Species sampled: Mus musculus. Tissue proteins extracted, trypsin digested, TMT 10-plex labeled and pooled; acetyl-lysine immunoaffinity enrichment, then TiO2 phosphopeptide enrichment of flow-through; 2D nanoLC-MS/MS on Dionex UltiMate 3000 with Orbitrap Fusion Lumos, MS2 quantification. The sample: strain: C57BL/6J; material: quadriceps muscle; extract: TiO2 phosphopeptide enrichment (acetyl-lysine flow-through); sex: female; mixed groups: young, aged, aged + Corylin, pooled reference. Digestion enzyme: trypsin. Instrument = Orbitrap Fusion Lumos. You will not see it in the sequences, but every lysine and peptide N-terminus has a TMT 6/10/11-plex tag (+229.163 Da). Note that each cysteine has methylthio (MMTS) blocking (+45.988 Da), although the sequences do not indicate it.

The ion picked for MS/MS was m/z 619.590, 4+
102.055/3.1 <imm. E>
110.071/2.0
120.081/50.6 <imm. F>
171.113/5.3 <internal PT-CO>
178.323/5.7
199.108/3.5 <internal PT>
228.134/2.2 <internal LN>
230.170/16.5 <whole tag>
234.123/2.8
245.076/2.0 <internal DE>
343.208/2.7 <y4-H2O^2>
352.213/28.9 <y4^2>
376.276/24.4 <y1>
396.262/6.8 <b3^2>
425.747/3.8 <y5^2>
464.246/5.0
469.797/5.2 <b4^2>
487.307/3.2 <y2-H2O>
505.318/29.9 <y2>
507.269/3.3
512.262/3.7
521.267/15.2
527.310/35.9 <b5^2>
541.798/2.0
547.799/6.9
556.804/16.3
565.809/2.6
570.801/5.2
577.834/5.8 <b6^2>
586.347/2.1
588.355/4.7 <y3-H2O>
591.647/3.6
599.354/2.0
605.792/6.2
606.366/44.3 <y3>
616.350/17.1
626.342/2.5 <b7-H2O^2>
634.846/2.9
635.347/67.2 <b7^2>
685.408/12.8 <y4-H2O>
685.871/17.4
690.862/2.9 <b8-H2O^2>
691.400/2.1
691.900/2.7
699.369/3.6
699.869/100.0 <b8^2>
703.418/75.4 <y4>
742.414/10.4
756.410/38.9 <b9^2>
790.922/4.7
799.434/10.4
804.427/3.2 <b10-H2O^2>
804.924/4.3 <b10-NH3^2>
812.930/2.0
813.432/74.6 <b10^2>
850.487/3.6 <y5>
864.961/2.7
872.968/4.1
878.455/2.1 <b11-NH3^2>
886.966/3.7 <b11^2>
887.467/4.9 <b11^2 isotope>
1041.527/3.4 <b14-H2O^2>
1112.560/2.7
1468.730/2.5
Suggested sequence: GFKFDTDELNFPTEK
Match confidence: confident
Calculated mass: 2474.3302 Da; Bonds covered: 12 of 14; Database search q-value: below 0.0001; From protein: Sodium/potassium-transporting ATPase subunit alpha-2 (Atp1a2, Q6PIE5); Protein's organism: Mus musculus; Residues the ladder does not order: G1-K3